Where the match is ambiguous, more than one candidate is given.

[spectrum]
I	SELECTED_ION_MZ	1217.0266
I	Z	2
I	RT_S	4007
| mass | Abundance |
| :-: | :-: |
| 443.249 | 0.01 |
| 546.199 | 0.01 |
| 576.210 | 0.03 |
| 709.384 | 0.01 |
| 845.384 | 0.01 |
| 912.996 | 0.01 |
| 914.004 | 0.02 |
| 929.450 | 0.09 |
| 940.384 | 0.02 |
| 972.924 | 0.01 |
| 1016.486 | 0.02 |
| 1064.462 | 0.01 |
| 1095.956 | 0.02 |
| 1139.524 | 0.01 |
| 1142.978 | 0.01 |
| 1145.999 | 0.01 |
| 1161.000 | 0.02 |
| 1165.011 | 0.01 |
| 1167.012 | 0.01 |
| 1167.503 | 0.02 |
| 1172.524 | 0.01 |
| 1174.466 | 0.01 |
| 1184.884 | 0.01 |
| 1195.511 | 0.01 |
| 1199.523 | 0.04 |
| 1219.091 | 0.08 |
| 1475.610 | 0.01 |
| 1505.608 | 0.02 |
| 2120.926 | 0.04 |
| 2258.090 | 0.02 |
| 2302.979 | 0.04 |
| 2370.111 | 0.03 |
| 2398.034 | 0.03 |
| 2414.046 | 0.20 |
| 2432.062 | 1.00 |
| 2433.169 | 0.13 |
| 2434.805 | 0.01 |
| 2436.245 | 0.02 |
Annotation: [(576.210, "b5"), (929.450, "y8"), (1016.486, "y9")]
Ranking:
1) QADSC[Propionamide]PYGTM[Oxidation]YLSPPADTSWR, 0.60

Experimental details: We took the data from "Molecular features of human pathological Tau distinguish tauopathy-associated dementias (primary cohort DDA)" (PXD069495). Organism of origin: Homo sapiens. Recorded for this sample: material: cerebral cortex; clinical group: chronic traumatic encephalopathy; extract: sarkosyl-insoluble fraction. The sample was digested using trypsin. Instrument of acquisition: timsTOF Pro.